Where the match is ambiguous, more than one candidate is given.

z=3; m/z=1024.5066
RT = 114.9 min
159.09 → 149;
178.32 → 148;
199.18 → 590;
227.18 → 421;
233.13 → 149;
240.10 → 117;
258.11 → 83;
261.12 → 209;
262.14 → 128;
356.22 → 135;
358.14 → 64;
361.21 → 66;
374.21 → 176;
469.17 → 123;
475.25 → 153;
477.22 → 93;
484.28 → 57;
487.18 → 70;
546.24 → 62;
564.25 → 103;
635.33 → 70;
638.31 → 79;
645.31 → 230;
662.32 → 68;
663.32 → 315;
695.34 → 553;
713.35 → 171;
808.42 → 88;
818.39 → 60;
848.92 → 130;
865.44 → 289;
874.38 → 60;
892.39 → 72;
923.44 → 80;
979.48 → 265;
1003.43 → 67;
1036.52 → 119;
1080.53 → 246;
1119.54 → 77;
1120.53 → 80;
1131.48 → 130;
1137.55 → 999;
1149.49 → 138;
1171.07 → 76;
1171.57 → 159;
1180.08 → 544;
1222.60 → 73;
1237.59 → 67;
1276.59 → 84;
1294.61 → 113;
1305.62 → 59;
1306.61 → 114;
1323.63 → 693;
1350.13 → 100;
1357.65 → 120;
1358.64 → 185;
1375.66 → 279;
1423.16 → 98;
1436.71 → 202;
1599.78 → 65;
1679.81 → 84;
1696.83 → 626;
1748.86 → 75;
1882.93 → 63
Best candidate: LLEQNDPGNAHSVPYLWGTNGIGYNVDK [90%]
PTMs: none
Molecular formula: C137H203N37O44
Matched intensity: 85%
Bond coverage: 21 of 27
Neutral mass: 3070.498 Da
Stretches of unproven order: P7-H11, D27-K28
Peak labels:
159.09 → 149 = Imm-W;
178.32 → 148 = ?;
199.18 → 590 = a2;
227.18 → 421 = b2;
233.13 → 149 = internal PY-28;
240.10 → 117 = internal EQ-18;
258.11 → 83 = internal EQ;
261.12 → 209 = internal PY;
262.14 → 128 = y2;
356.22 → 135 = b3;
358.14 → 64 = internal QND;
361.21 → 66 = y3;
374.21 → 176 = internal PYL;
469.17 → 123 = ?;
475.25 → 153 = y4;
477.22 → 93 = internal PGNAH;
484.28 → 57 = b4;
487.18 → 70 = internal EQND;
546.24 → 62 = ?;
564.25 → 103 = internal PGNAHS;
635.33 → 70 = ?;
638.31 → 79 = y5;
645.31 → 230 = ?;
662.32 → 68 = y12^2;
663.32 → 315 = ?;
695.34 → 553 = y6;
713.35 → 171 = b6;
808.42 → 88 = y7;
818.39 → 60 = b15^2;
848.92 → 130 = y15^2;
865.44 → 289 = y8;
874.38 → 60 = ?;
892.39 → 72 = ?;
923.44 → 80 = ?;
979.48 → 265 = y9;
1003.43 → 67 = ?;
1036.52 → 119 = ?;
1080.53 → 246 = y10;
1119.54 → 77 = y11-18;
1120.53 → 80 = y11-17;
1131.48 → 130 = ?;
1137.55 → 999 = y11;
1149.49 → 138 = ?;
1171.07 → 76 = y22-18^2;
1171.57 → 159 = y22-18^2 13C;
1180.08 → 544 = y22^2;
1222.60 → 73 = ?;
1237.59 → 67 = y23^2;
1276.59 → 84 = b12;
1294.61 → 113 = y24^2;
1305.62 → 59 = y12-18;
1306.61 → 114 = y12-17;
1323.63 → 693 = y12;
1350.13 → 100 = y25-17^2;
1357.65 → 120 = b13-18;
1358.64 → 185 = y25^2;
1375.66 → 279 = b13;
1423.16 → 98 = y26^2;
1436.71 → 202 = y13;
1599.78 → 65 = y14;
1679.81 → 84 = y15-17;
1696.83 → 626 = y15;
1748.86 → 75 = b16;
1882.93 → 63 = y17

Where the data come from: Sample conditions: organism: Homo sapiens; method: Orbitrap Fusion Lumos, trypsin digest, EThcD. Proteolysis was carried out with trypsin. MS/MS fragmentation: HCD.